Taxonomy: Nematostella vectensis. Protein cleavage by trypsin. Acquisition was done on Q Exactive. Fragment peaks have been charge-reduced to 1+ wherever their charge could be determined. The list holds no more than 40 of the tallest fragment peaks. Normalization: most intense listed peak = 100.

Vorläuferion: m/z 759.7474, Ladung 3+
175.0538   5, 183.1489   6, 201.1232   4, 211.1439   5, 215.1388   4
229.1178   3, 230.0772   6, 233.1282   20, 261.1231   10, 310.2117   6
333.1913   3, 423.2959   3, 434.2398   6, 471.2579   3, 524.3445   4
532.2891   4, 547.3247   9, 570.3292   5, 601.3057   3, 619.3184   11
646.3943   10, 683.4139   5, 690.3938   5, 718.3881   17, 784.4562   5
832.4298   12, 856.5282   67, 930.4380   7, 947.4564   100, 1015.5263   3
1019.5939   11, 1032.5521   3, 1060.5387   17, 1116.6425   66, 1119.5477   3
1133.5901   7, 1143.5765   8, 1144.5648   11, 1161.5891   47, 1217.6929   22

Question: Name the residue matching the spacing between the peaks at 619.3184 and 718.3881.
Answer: For a gap of 99.0697, the match is valine (V), with residue mass 99.0684.

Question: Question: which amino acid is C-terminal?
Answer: The residue is lysine (K).

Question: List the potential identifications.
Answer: VREFSVNDITPYPIVLTWK
Chance of being right: 99%

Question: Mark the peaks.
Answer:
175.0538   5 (?), 183.1489   6 (int PI-CO), 201.1232   4 (int DI-CO), 211.1439   5 (int PI), 215.1388   4 (int IT)
229.1178   3 (int DI), 230.0772   6 (int ND), 233.1282   20 (int PY-CO), 261.1231   10 (int PY), 310.2117   6 (int PIV)
333.1913   3 (y(2)), 423.2959   3 (int PIVL), 434.2398   6 (y(3)), 471.2579   3 (int PYPI), 524.3445   4 (int PIVLT)
532.2891   4 (b(4)), 547.3247   9 (y(4)), 570.3292   5 (int PYPIV), 601.3057   3 (b(5)-H2O), 619.3184   11 (b(5))
646.3943   10 (y(5)), 683.4139   5 (int PYPIVL), 690.3938   5 (a(6)), 718.3881   17 (b(6)), 784.4562   5 (?)
832.4298   12 (b(7)), 856.5282   67 (y(7)), 930.4380   7 (b(8)-NH3), 947.4564   100 (b(8)), 1015.5263   3 (?)
1019.5939   11 (y(8)), 1032.5521   3 (a(9)), 1060.5387   17 (b(9)), 1116.6425   66 (y(9)), 1119.5477   3 (?)
1133.5901   7 (a(10)), 1143.5765   8 (b(10)-H2O), 1144.5648   11 (b(10)-NH3), 1161.5891   47 (b(10)), 1217.6929   22 (y(10))